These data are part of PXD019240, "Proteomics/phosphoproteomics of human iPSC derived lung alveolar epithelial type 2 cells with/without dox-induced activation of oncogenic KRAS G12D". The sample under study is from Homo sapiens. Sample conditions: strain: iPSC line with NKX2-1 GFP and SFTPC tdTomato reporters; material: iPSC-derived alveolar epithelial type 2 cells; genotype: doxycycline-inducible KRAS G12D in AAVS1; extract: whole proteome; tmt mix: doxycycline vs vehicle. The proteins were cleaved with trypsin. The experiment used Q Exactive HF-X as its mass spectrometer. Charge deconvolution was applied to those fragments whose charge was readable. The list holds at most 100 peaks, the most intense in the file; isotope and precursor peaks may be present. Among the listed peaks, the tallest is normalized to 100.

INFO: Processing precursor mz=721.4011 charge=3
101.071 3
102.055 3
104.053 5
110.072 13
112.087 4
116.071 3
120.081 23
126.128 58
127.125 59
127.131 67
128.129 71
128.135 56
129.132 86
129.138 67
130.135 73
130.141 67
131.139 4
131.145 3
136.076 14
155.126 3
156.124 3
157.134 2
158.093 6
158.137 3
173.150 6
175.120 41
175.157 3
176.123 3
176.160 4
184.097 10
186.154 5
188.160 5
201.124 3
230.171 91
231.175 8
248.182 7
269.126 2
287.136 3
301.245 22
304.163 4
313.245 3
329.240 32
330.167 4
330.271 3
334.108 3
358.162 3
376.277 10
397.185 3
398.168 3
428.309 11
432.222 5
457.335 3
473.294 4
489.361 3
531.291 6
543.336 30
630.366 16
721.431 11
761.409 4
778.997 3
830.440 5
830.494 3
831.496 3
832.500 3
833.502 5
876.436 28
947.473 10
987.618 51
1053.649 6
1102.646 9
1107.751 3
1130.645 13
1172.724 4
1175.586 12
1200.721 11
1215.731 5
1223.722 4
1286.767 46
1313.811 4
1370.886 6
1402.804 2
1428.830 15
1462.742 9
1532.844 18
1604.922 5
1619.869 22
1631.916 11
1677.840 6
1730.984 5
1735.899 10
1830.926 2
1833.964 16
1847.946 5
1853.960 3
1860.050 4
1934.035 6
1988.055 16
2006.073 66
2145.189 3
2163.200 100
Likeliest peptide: (+229.16)-VVDSMDALDK(+229.16)VVQER
Certainty: almost certain, 99%
Modifications: a TMT 6/10/11-plex tag on the N-terminus and a TMT 6/10/11-plex tag on K10; Molecular formula: C87[13C]8H162N22[15N]2O30S; Monoisotopic mass: 2161.1818 Da; Error: -0.2 ppm; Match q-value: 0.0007; Taxon: Homo sapiens; Measured neutral mass: 2161.181 Da; Order not fixed by the main ion series: none
Peak labels:
* 175.120 = y1
* 304.163 = y2
* 432.222 = y3
* 531.291 = y4
* 987.618 = y6
* 1102.646 = y7
* 1215.731 = y8
* 1286.767 = y9
* 1619.869 = y12
* 1833.964 = y14
* 329.240 = b1
* 428.309 = b2
* 543.336 = b3
* 630.366 = b4
* 761.409 = b5
* 876.436 = b6
* 947.473 = b7
* 1175.586 = b9
* 1532.844 = b10
* 1631.916 = b11
* 1730.984 = b12
* 158.093 = y1-NH3
* 287.136 = y2-NH3
* 301.245 = a1
* 334.108 = internal DSM
* 457.335 = internal K(+229.16)V
* 473.294 = internal DK(+229.16)
* 101.071 = immonium Q
* 102.055 = immonium E
* 104.053 = immonium M
* 112.087 = immonium R-NH3
* 230.171 = tag ion
* 126.128 = reporter ion
* 127.125 = reporter ion
* 127.131 = reporter ion
* 128.129 = reporter ion
* 128.135 = reporter ion
* 129.132 = reporter ion
* 129.138 = reporter ion
* 130.135 = reporter ion
* 130.141 = reporter ion
* 131.139 = reporter ion
* 131.145 = reporter ion
* 176.123 = y1 isotope
* 231.175 = tag ion isotope